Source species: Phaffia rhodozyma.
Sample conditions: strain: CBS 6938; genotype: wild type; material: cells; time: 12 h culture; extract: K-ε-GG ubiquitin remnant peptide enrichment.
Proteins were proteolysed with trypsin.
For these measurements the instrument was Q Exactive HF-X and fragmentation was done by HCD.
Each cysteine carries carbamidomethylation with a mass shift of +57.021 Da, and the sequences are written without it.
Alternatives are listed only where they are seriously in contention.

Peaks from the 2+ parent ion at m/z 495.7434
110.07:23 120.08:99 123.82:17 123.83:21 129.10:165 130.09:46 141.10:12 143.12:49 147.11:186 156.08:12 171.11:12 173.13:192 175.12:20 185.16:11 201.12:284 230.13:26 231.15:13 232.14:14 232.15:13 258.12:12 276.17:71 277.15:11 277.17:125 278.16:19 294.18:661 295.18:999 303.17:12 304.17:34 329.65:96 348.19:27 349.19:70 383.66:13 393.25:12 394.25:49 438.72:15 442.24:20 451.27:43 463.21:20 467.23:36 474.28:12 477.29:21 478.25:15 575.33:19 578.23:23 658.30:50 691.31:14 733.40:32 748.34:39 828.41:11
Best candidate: K(+114.04)GLDCAGR
Match confidence: good, 90%
Runners-up: -
Modified residues: a diglycine remnant of ubiquitin on K1 | Molecular formula: C38H67N15O14S | Theoretical neutral mass: 989.4713 Da | Precursor mass error: +1.0 ppm | Share of listed intensity explained: 3% | Bond coverage: 6 of 7 | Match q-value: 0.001 | Protein: Adenylosuccinate synthetase (A0A0F7SNP7) | Protein positions: 101-108 | Taxon: Phaffia rhodozyma | Order not shown by the fragments: C5-A6
Fragment matches: [(175.12, "y1"), (232.14, "y2"), (463.21, "y4"), (578.23, "y5"), (691.31, "y6"), (748.34, "y7")]